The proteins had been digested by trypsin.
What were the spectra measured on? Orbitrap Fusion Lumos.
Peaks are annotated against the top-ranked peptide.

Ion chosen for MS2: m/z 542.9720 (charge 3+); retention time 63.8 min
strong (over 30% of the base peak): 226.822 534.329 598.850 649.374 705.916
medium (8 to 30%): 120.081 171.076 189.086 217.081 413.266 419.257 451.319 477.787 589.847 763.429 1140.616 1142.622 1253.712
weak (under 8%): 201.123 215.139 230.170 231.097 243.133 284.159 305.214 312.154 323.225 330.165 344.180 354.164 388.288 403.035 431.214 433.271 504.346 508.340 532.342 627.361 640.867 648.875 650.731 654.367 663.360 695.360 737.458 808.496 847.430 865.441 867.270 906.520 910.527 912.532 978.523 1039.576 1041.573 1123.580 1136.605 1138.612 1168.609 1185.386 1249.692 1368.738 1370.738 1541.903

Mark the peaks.
120.081 (immonium F), 189.086 (a2+), 215.139 (int. IT), 217.081 (b2+), 231.097 (int. TE), 243.133 (int. EL), 305.214 (tag ion), 312.154 (b3-H2O+), 330.165 (b3+), 344.180 (int. ITE), 413.266 (y4++), 431.214 (b4+), 451.319 (y1+), 477.787 (y5++), 534.329 (y6++), 589.847 (y7-H2O++), 598.850 (y7++), 640.867 (y8-NH3++), 649.374 (y8++), 705.916 (y9++), 737.458 (y3-NH3+), 763.429 (y10++), 808.496 (y4-NH3+)

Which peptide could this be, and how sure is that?
TDITELEAFRK(+304.21) [99%]